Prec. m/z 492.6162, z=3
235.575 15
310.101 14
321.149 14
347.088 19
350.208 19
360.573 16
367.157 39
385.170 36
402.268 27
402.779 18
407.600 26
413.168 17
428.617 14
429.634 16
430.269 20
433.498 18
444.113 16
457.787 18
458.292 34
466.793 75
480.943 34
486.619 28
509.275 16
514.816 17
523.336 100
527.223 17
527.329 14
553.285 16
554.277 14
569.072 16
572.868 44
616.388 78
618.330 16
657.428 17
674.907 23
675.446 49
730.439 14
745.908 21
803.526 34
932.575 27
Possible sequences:
1. EDSVIEKSLKSLK: 99%
PTMs: none
Chemical formula: C64H114N16O23
Theoretical neutral mass: 1474.8243 Da
Error: +1.7 ppm
Intensity explained: 53%
Bonds covered: 6 of 12
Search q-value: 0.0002
Protein: Mitochondrial proton/calcium exchanger protein (Letm1, Q9Z2I0)
Measured neutral mass: 1474.827 Da
Ion assignments: 402.268 [y(7)(2+)], 413.168 [b(4)-18], 457.787 [y(8)-18(2+)], 458.292 [y(4)-17], 466.793 [y(8)(2+)], 486.619 [precursor-18(3+)], 514.816 [y(9)-17(2+)], 523.336 [y(9)(2+)], 572.868 [y(10)(2+)], 616.388 [y(11)(2+)], 657.428 [y(6)-18], 675.446 [y(6)], 803.526 [y(7)], 932.575 [y(8)]

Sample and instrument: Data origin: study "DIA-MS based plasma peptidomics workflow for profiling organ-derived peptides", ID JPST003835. This one is from Mus musculus. The sample: material: kidney; extract: endogenous peptide extract. Protease treatment was omitted before the peptides were measured. Recorded on timsTOF HT.